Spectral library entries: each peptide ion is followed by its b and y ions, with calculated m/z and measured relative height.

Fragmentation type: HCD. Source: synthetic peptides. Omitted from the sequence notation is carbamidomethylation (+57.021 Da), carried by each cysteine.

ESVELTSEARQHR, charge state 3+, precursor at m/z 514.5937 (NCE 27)
175.119 <5> y1+
217.082 <5> b2+
316.150 <2> b3+
334.191 <4> y5++
398.712 <3> y6++
442.228 <19> y7++
492.752 <100> y8++
549.294 <88> y9++
613.815 <97> y10++
663.350 <33> y11++
706.866 <10> y12++

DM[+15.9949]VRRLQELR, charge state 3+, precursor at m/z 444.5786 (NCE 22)
175.119 <9> y1+
263.070 <6> b2+
288.203 <62> y2+
407.748 <4> y6++
417.246 <13> y3+
458.245 <3> b7++
522.766 <100> b8++
545.304 <5> y4+
579.308 <18> b9++
658.388 <4> y5+

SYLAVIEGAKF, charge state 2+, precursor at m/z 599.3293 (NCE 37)
166.086 <7> y1+
251.103 <100> b2+
294.181 <41> y2+
332.687 <1> y6++
364.187 <43> b3+
365.218 <6> y3+
422.240 <31> y4+
435.224 <16> b4+
534.292 <4> b5+
551.282 <25> y5+
664.366 <23> y6+
763.435 <17> y7+
834.472 <24> y8+
947.556 <13> y9+

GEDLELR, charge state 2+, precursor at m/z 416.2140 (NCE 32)
175.119 <24> y1+
187.071 <39> b2+
265.668 <1> y4++
288.203 <58> y2+
302.098 <15> b3+
323.182 <1> y5++
415.182 <1> b4+
417.246 <39> y3+
530.330 <43> y4+
544.225 <1> b5+
645.357 <100> y5+
774.399 <1> y6+

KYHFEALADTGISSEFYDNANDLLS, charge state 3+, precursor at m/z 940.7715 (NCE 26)
106.050 <7> y1+
219.134 <60> y2+
445.232 <21> b7++
480.751 <18> b8++
538.264 <15> b9++
588.788 <31> b10++
617.299 <65> b11++
673.841 <68> b12++
717.357 <34> b13++
825.394 <49> b15++
889.457 <22> b7+
898.928 <43> b16++
960.494 <13> b8+
980.460 <40> b17++
1037.973 <22> b18++
1094.995 <15> b19++
1130.513 <37> b20++
1233.590 <15> b11+
1245.048 <100> b22++
1301.590 <70> b23++
1346.674 <15> b12+

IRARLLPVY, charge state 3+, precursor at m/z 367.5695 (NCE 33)
182.081 <60> y1+
249.169 <45> b4++
270.192 <2> b2+
305.711 <28> b5++
362.253 <100> b6++
410.779 <75> b7++
460.314 <13> b8++
497.331 <4> b4+
610.415 <3> b5+
723.499 <3> b6+
820.552 <9> b7+